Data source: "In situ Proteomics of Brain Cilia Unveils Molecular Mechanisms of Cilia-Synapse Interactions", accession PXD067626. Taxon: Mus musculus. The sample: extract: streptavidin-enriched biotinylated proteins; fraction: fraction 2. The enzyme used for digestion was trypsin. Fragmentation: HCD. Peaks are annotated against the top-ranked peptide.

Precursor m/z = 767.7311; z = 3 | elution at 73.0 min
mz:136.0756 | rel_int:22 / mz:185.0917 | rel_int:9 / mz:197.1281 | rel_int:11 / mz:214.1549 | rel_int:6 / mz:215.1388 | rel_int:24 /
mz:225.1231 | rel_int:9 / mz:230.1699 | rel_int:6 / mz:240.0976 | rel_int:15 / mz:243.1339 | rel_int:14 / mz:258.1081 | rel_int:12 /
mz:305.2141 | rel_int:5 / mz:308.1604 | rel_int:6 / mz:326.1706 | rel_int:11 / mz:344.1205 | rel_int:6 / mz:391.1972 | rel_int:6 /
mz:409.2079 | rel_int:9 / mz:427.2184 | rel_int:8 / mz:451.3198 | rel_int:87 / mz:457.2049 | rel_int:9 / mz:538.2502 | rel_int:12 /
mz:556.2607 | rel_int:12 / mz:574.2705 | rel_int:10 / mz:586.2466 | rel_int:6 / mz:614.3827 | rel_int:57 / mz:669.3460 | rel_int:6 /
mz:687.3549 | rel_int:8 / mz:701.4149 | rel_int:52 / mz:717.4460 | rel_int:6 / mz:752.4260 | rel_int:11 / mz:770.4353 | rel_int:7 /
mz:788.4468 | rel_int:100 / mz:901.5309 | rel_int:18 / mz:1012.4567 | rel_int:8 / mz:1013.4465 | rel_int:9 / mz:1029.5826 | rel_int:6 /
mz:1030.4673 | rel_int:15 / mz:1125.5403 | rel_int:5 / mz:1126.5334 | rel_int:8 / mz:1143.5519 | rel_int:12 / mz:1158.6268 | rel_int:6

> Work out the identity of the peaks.
mz,ion
136.0756,Imm-Y
215.1388,a2
225.1231,b2-H2O
240.0976,int. EQ-H2O
243.1339,b2
258.1081,int. EQ
305.2141,tag ion
326.1706,b3-H2O
344.1205,int. DNN
427.2184,b4-H2O
451.3198,y1
457.2049,int. IDNN
556.2607,b5-H2O
574.2705,b5
614.3827,y2
669.3460,b6-H2O
687.3549,b6
701.4149,y3
770.4353,y4-H2O
788.4468,y4
901.5309,y5
1012.4567,b9-H2O
1013.4465,b9-NH3
1029.5826,y6
1030.4673,b9
1125.5403,b10-H2O
1126.5334,b10-NH3
1143.5519,b10
1158.6268,y7

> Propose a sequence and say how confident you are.
ELTTEIDNNIEQISSYK[+304.2071], 99%

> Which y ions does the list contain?
y1, y2, y3, y4, y5, y6 and y7.